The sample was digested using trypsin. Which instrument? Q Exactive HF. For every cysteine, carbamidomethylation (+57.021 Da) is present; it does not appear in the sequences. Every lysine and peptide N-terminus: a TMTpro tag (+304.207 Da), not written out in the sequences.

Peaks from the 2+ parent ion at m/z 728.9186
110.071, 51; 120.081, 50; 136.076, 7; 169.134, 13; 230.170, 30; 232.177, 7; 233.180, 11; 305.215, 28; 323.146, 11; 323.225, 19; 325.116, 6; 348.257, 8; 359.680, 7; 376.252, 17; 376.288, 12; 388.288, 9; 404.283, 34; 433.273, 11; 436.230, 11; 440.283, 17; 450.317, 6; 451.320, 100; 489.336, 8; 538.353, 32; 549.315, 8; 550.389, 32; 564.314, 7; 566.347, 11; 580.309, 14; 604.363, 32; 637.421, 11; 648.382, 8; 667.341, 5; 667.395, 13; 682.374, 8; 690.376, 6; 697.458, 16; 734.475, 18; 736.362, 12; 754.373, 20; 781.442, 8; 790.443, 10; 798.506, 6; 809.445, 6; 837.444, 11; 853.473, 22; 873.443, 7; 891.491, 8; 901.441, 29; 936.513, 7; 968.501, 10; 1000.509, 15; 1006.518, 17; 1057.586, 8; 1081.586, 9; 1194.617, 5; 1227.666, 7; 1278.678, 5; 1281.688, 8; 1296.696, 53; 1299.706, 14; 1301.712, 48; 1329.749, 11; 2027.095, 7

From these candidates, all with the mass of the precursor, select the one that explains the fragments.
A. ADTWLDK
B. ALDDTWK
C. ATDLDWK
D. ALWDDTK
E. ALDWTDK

Choose E, ALDWTDK. Matching the b and y ions to the spectrum gives 6 for A, 8 for B, 4 for C, 8 for D and 12 for E.

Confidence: 99%
Ion assignments: 305.215 whole tag | 348.257 a1 | 376.252 b1 | 451.320 y1 | 489.336 b2 | 566.347 y2 | 604.363 b3 | 667.395 y3 | 790.443 b4 | 853.473 y4 | 891.491 b5 | 968.501 y5 | 1006.518 b6 | 1081.586 y6